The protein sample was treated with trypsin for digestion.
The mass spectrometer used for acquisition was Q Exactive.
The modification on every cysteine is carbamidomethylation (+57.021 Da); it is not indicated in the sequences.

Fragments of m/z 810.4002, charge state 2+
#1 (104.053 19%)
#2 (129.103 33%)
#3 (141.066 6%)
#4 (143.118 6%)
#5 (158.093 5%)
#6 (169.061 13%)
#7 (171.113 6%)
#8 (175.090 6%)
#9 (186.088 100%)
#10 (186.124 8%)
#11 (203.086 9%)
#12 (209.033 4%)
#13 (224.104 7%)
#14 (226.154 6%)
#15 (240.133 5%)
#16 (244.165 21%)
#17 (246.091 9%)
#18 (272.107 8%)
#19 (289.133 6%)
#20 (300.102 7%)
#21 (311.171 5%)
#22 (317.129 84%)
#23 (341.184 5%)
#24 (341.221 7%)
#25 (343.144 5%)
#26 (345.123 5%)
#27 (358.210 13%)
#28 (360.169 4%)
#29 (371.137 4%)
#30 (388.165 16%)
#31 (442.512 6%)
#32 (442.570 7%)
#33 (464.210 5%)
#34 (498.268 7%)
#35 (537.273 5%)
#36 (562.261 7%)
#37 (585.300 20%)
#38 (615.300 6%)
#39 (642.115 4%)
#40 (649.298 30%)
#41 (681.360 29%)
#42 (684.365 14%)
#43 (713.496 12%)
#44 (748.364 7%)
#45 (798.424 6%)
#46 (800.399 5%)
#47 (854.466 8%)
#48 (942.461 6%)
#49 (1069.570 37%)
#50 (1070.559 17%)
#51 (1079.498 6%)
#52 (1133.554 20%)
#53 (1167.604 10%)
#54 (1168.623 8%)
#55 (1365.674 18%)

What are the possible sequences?
ANMAVGGTGIVSGM[Oxidation]NPK (99%)

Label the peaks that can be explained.
y_2 244.17
y_3 358.21
y_5 562.26
y_6 649.30
y_7 748.36
y_12 1133.55
b_2 186.09
b_3 317.13
b_4 388.17
y_1-18 129.10
y_2-18 226.15
y_3-17 341.18
y_5-64 498.27
y_6-64 585.30
y_7-64 684.37
y_12-64 1069.57
b_2-17 169.06
b_3-17 300.10
b_4-17 371.14
a_2 158.09
a_3 289.13
a_4 360.17
internal-AV-28 143.12
internal-AV 171.11
internal-MA-28 175.09
internal-MA 203.09
internal-NM 246.09
immonium M 104.05